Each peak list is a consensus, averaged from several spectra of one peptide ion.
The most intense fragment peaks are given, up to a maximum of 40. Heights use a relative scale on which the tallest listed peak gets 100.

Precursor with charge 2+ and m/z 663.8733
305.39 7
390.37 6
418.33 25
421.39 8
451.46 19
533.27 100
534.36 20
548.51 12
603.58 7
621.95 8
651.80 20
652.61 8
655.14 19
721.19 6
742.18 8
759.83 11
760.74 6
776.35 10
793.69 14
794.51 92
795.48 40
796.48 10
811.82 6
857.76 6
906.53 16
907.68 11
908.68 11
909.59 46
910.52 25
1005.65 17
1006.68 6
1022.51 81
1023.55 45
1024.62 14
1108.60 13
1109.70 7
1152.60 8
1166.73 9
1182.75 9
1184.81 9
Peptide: [iTRAQ8plex]-LDEMIVFR
Confidence in the match: 99%
Molecular formula: C53[13C]7H99N14[15N]O16S; Calculated mass: 1325.7320 Da; Share of listed intensity explained: 55%; Bond coverage: 6 of 7; Order taken from the database: E3-M4
Marked peaks: a1 at 390.37 | b1 at 418.33 | y3 at 421.39 | b2 at 533.27 | y4 at 534.36 | precursor-H2O²⁺ at 655.14 | y6 at 794.51 | y6+i at 795.48 | b5 at 906.53 | b5+i at 907.68 | y7 at 909.59 | y7+i at 910.52 | b6 at 1005.65 | b6+i at 1006.68 | b7 at 1152.60

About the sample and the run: The sample is from Arabidopsis thaliana. Acquired with CID fragmentation. Fragments were measured at unit resolution, so match them within 0.5 m/z.